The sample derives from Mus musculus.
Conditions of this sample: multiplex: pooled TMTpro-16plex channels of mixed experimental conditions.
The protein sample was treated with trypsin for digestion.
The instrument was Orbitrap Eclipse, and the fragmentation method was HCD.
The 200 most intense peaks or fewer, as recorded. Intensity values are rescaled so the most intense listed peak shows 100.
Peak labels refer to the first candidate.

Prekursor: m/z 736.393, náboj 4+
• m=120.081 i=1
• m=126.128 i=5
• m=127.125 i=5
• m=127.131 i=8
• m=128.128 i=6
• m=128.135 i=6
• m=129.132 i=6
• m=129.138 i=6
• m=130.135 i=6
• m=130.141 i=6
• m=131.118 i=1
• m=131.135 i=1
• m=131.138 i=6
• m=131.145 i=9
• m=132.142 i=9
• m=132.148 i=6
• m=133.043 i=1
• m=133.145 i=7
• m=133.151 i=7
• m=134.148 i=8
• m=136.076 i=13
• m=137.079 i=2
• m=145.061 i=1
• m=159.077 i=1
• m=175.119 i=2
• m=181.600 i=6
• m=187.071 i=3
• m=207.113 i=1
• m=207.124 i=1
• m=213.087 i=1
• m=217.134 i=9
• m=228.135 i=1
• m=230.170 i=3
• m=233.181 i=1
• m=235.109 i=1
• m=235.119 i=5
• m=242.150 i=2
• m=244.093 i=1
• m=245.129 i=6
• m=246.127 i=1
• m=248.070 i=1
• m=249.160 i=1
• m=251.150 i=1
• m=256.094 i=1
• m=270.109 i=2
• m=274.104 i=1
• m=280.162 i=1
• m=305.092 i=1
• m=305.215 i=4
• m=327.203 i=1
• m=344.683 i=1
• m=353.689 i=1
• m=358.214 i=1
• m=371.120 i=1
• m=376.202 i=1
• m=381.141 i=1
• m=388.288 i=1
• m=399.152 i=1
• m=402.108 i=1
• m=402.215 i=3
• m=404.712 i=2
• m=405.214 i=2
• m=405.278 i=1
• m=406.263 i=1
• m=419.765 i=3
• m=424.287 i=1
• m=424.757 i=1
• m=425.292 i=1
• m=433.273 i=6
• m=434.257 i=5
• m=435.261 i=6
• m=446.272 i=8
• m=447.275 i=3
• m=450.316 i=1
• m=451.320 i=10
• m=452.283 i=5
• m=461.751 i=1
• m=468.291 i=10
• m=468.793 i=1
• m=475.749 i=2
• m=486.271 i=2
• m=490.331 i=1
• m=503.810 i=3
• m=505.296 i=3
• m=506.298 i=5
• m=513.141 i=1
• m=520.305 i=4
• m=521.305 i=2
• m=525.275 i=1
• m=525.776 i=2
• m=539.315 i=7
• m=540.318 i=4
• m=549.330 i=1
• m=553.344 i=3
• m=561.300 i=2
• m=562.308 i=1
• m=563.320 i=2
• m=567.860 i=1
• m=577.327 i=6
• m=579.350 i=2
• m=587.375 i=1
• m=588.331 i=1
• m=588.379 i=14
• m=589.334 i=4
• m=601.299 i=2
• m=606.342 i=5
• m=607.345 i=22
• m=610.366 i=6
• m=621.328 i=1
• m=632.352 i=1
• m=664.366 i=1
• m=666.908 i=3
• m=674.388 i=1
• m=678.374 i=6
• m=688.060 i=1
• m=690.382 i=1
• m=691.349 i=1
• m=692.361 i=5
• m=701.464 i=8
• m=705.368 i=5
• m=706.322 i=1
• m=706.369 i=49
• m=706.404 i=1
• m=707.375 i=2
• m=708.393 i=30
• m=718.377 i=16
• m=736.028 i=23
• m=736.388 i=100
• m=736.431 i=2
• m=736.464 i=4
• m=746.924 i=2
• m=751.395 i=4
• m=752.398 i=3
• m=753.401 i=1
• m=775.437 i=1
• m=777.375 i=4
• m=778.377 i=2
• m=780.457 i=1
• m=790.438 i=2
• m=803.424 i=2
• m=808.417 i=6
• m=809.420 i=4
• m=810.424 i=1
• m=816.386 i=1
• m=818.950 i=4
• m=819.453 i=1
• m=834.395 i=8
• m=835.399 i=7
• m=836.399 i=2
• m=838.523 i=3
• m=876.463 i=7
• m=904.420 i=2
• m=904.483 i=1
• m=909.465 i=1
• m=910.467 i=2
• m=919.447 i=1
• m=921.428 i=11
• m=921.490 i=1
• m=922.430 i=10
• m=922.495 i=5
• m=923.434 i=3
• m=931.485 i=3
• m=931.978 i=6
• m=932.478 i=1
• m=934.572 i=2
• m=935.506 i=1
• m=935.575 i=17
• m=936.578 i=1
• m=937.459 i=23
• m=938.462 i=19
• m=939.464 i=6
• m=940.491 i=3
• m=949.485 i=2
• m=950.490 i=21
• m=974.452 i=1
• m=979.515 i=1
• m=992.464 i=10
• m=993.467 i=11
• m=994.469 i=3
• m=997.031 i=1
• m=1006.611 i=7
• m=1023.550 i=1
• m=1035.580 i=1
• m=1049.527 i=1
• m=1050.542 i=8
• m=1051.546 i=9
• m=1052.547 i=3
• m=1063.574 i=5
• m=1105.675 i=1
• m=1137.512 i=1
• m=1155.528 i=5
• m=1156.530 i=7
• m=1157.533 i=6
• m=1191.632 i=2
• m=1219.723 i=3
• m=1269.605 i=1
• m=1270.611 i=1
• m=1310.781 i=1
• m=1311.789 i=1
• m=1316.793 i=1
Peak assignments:
451.320	y1
588.379	y2
701.464	y3
838.523	y4
419.765	y4(2+)
935.575	y5
468.291	y5(2+)
1006.611	y6
503.810	y6(2+)
1105.675	y7
553.344	y7(2+)
1219.723	y8
610.366	y8(2+)
666.908	y9(2+)
746.924	y10(2+)
790.438	y11(2+)
818.950	y12(2+)
876.463	y13(2+)
940.491	y14(2+)
997.031	y15(2+)
808.417	y19(3+)
433.273	b1
520.305	b2
577.327	b3
706.369	b4
803.424	b5
950.490	b6
1063.574	b7
1191.632	b8
931.485	y14-H2O(2+)
931.978	y14-NH3(2+)
405.278	a1
549.330	a3
678.374	a4
922.495	a6
1035.580	a7
736.388	precursor(4+)
256.094	internal SGE-H2O
274.104	internal SGE
305.092	internal GSC(+57.02)
327.203	internal INV
358.214	internal PFL
486.271	internal PFLQ
601.299	internal PFLQD
120.081	imm. F
133.043	imm. C(cam)
305.215	whole tag
126.128	reporter
127.125	reporter
127.131	reporter
128.128	reporter
128.135	reporter
129.132	reporter
129.138	reporter
130.135	reporter
130.141	reporter
131.135	reporter
131.138	reporter
131.145	reporter
132.142	reporter
132.148	reporter
133.145	reporter
133.151	reporter
134.148	reporter
468.793	y5(2+) iso1
521.305	b2 iso1
707.375	b4 iso1
819.453	y12(2+) iso1
932.478	y14-NH3(2+) iso1
936.578	y5 iso1
Proposed sequence: (+304.21)-QSGEPFLQDGSC(+57.02)INVAPHLHK(+304.21) (near certain)
Mods: a TMTpro tag on the N-terminus, carbamidomethylation on C12 and a TMTpro tag on K21
Formula: C117[13C]14H206N32[15N]4O38S
Monoisotopic mass: 2941.5366 Da
Explained intensity: 50%
Source protein: Lysine-specific demethylase 3B (Kdm3b, Q6ZPY7)
Position in protein: 894-914
Order not fixed by the main ion series: none
Likely co-fragmented peptide: (+304.21)-FSPDGELYASGSEDGTLR (3+, m/z 735.69): y1 175.119, y4 446.272, b2 539.315, y5 561.300, b4 751.395, y7 777.375, y8 834.395, y9 921.428, b6 937.459, y10 992.464, b7 1050.542, y11 1155.528